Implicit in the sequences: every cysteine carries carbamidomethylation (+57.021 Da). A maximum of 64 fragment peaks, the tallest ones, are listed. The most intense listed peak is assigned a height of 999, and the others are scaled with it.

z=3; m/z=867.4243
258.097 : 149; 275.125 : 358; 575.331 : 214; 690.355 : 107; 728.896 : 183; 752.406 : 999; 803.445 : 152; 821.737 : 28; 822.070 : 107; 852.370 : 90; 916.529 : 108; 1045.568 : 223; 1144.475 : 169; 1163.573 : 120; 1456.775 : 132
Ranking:
  HHWDYLYEPDAKELLDGLMVR [very likely, 90%]
PTMs: none; Calculated monoisotopic mass: 2599.2529 Da; Precursor mass error: -0.7 ppm; Bonds covered: 9 of 20; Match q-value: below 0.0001; From protein: ATP synthase gamma chain (atpG, Q88BX3); Location: 201-221
Peaks accounted for:
| m/z | ion |
|---|---|
| 275.125 | b2 |
| 575.331 | y5 |
| 690.355 | y6 |
| 728.896 | y13++ |
| 803.445 | y7 |
| 821.737 | y20+++ |
| 852.370 | b6 |
| 916.529 | y8 |
| 1045.568 | y9 |
| 1144.475 | b8 |
| 1163.573 | y19++ |
| 1456.775 | y13 |

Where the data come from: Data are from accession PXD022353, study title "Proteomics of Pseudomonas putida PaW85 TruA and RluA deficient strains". Species: Pseudomonas putida KT2440. Conditions of this sample: strain: PaW85 (KT2440 isogenic); material: whole cells; genotype: truA deletion; medium: M9 glucose + casamino acids; time: mid-log phase. Proteins were digested with trypsin. Run on LTQ Orbitrap XL.